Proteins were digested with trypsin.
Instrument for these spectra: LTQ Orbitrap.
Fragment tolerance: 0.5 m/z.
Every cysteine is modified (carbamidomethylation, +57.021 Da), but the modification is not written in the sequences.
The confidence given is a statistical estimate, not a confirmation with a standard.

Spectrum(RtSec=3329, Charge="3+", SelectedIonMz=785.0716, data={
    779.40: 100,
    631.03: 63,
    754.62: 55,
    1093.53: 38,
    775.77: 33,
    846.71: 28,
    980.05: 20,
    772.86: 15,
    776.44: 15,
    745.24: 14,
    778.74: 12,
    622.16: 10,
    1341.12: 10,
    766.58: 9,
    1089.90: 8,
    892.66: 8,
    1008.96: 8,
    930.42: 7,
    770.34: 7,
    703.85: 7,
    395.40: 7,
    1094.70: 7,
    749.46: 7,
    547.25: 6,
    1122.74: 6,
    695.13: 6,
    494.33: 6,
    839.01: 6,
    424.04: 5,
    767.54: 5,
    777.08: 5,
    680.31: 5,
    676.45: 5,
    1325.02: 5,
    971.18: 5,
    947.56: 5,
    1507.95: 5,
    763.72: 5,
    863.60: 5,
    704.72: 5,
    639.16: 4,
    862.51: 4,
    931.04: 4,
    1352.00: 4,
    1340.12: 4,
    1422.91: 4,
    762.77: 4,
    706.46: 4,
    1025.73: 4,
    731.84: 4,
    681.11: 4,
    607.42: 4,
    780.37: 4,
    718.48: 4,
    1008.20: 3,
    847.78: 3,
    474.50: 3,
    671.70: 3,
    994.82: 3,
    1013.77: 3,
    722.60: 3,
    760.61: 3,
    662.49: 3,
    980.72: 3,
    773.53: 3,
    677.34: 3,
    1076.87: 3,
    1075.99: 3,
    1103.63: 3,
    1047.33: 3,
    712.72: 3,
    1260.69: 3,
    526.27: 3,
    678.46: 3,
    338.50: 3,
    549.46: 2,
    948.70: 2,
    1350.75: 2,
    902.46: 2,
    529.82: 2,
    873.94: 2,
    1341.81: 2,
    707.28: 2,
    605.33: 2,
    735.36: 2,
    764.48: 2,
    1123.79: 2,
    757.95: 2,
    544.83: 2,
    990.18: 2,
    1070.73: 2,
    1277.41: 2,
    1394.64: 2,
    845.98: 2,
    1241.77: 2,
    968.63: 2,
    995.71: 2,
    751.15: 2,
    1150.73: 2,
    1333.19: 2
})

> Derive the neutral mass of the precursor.
The expression (m/z − 1.00728) × 3 evaluates to 2352.193 Da.

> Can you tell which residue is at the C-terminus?
That is arginine (R).

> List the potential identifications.
IFFANHTYVPSETPAALVGYR [very strong]

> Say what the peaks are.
[(395.40, "y3"), (494.33, "y4"), (607.42, "y5"), (622.16, "y12-H2O^2+"), (631.03, "y12^2+"), (749.46, "y7"), (754.62, "b13^2+"), (779.40, "prec-H2O^3+"), (846.71, "y8"), (847.78, "y8 iso1"), (947.56, "y9"), (948.70, "y9 iso1"), (980.05, "b18^2+"), (1093.53, "b9"), (1094.70, "b9 iso1"), (1507.95, "b13")]

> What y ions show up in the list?
y3, y4, y5, y7, y8, y9 and y12.

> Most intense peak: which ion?
m/z 779.40 corresponds to prec-H2O^3+, i.e. the whole peptide after loss of water.